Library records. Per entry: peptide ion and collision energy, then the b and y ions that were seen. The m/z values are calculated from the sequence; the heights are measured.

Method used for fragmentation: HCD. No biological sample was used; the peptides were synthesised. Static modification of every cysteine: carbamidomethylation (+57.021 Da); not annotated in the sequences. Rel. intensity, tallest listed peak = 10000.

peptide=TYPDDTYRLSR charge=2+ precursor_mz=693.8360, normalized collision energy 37
- 175.12 4392 y1
- 262.15 1240 y2
- 265.12 1320 b2
- 347.70 551 y5++
- 375.24 1970 y3
- 398.23 9795 y6++
- 455.74 8394 y7++
- 513.25 714 y8++
- 531.34 145 y4
- 561.78 10000 y9++
- 592.22 182 b5
- 643.31 1578 y10++
- 795.45 731 y6
- 910.47 825 y7
- 1025.50 404 y8
- 1122.55 1631 y9
- 1212.55 140 b10

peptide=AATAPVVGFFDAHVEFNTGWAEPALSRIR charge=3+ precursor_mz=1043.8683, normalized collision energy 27
- 143.08 607 b2
- 175.12 357 y1
- 244.13 3191 b3
- 315.17 1548 b4
- 406.76 436 y7++
- 412.22 472 b5
- 506.80 110 y9++
- 511.29 749 b6
- 610.36 584 b7
- 628.35 126 y11++
- 667.38 175 b8
- 678.87 90 y12++
- 809.43 332 y14++
- 812.51 402 y7
- 873.95 118 y15++
- 923.48 294 y16++
- 961.51 101 b10
- 992.01 529 y17++
- 1027.53 1877 y18++
- 1085.05 777 y19++
- 1158.58 1434 y20++
- 1159.55 638 b22++
- 1232.11 1453 y21++
- 1260.62 6294 y22++
- 1310.16 2947 y23++
- 1359.69 803 y24++
- 1408.22 10000 y25++
- 1443.74 498 y26++
- 1494.26 265 y27++

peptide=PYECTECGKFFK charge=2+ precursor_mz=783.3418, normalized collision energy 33
- 147.11 2773 y1
- 261.12 10000 b2
- 294.18 4243 y2
- 390.17 6001 b3
- 441.25 3372 y3
- 508.75 124 y8++
- 550.20 1609 b4
- 569.34 1038 y4
- 588.76 1469 y9++
- 626.37 2336 y5
- 636.75 1359 b10++
- 651.24 573 b5
- 653.28 1451 y10++
- 710.29 332 b11++
- 734.82 3057 y11++
- 780.29 965 b6
- 786.40 3662 y6
- 915.44 2529 y7
- 940.32 505 b7
- 997.34 392 b8
- 1016.49 4128 y8
- 1125.43 1130 b9
- 1176.52 6538 y9
- 1272.50 981 b10
- 1305.56 7930 y10
- 1419.57 558 b11
- 1468.62 3059 y11

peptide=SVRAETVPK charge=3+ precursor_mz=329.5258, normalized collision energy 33
- 122.59 264 y2++
- 147.11 6265 y1
- 172.11 468 b3++
- 187.11 472 b2
- 244.17 10000 y2
- 343.21 1533 b3
- 400.73 418 y7++
- 414.25 953 b4
- 444.28 184 y4
- 450.27 175 y8++
- 543.29 2534 b5
- 644.34 1498 b6

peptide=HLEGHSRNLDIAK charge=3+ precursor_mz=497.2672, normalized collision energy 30
- 147.11 3220 y1
- 218.15 1953 y2
- 251.15 2830 b2
- 331.23 1753 y3
- 380.19 270 b3
- 409.21 266 b7++
- 458.76 166 y8++
- 466.23 591 b8++
- 522.77 681 b9++
- 555.80 834 y10++
- 574.27 123 b5
- 580.28 10000 b10++
- 620.33 3418 y11++
- 636.83 3462 b11++
- 672.34 2842 b12++
- 676.87 4319 y12++
- 916.52 133 y8
- 1159.56 171 b10

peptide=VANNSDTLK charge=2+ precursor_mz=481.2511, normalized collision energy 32
- 147.11 3528 y1
- 171.11 242 b2
- 260.20 4551 y2
- 702.31 10000 b7
- 815.39 1394 b8

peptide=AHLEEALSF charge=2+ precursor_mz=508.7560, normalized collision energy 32
- 166.09 9600 y1
- 209.10 2820 b2
- 253.12 8413 y2
- 322.19 2247 b3
- 326.16 85 b6++
- 426.22 349 b8++
- 451.23 1434 b4
- 580.27 3345 b5
- 651.31 10000 b6
- 764.39 3362 b7
- 851.43 1031 b8

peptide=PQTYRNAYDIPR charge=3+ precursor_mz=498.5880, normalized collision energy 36
- 175.12 2910 y1
- 226.12 1547 b2
- 272.17 2949 y2
- 323.67 73 b5++
- 327.17 244 b3
- 380.69 77 b6++
- 385.26 10000 y3
- 416.21 226 b7++
- 490.23 60 b4
- 500.28 1653 y4
- 502.77 392 y8++
- 555.25 293 b9++
- 584.30 999 y9++
- 634.82 6318 y10++
- 663.35 1549 y5
- 698.85 6816 y11++
- 734.38 978 y6
- 760.37 206 b6
- 831.41 503 b7
- 848.43 1437 y7
- 1109.50 424 b9

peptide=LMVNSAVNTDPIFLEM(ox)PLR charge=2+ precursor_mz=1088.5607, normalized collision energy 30
- 175.12 1527 y1
- 245.13 6880 b2
- 344.20 2230 b3
- 385.26 3010 y3
- 458.24 607 b4
- 532.29 2876 y4
- 545.28 654 b5
- 566.32 380 y9++
- 616.31 1992 b6
- 661.33 2225 y5
- 715.38 1149 b7
- 774.42 2725 y6
- 921.49 2668 y7
- 1131.62 10000 y9
- 1246.65 2520 y10
- 1347.70 2494 y11
- 1461.74 5269 y12
- 1560.81 1787 y13

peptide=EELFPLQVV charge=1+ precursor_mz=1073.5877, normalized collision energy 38
- 118.09 1782 y1
- 217.15 282 y2
- 259.09 10000 b2
- 345.21 651 y3
- 372.18 2676 b3
- 458.30 207 y4
- 519.24 366 b4
- 555.35 516 y5
- 616.30 211 b5

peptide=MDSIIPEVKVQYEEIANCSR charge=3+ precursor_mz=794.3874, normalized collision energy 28
- 175.12 315 y1
- 247.07 924 b2
- 262.15 164 y2
- 334.11 1377 b3
- 447.19 1959 b4
- 536.22 540 y4
- 560.27 438 b5
- 607.26 1075 y5
- 720.35 695 y6
- 748.86 405 y12++
- 766.89 309 b13++
- 798.40 841 y13++
- 849.39 385 y7
- 862.92 288 y14++
- 911.44 10000 y15++
- 967.99 2147 y16++
- 978.43 570 y8
- 1068.04 316 y18++
- 1141.49 710 y9
- 1269.55 771 y10
- 1368.62 751 y11
- 1496.72 232 y12

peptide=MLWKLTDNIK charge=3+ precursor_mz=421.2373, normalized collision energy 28
- 147.11 3521 y1
- 245.13 2139 b2
- 260.20 1521 y2
- 336.70 1442 b5++
- 374.24 1831 y3
- 416.25 2703 y7++
- 489.27 1558 y4
- 501.76 336 b8++
- 509.29 7900 y8++
- 565.83 5854 y9++
- 590.31 4329 y5
- 672.39 337 b5
- 703.40 10000 y6
- 831.49 6001 y7
- 1002.51 216 b8
- 1017.57 225 y8

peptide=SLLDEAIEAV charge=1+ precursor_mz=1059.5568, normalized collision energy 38
- 118.09 423 y1
- 201.12 10000 b2
- 314.21 2188 b3
- 558.28 1753 b5
- 629.31 1670 b6

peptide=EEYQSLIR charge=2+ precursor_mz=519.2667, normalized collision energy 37
- 175.12 4136 y1
- 259.09 1769 b2
- 288.20 2253 y2
- 308.69 59 y5++
- 401.29 1956 y3
- 422.16 60 b3
- 488.32 10000 y4
- 616.38 5776 y5
- 779.44 5864 y6
- 908.48 493 y7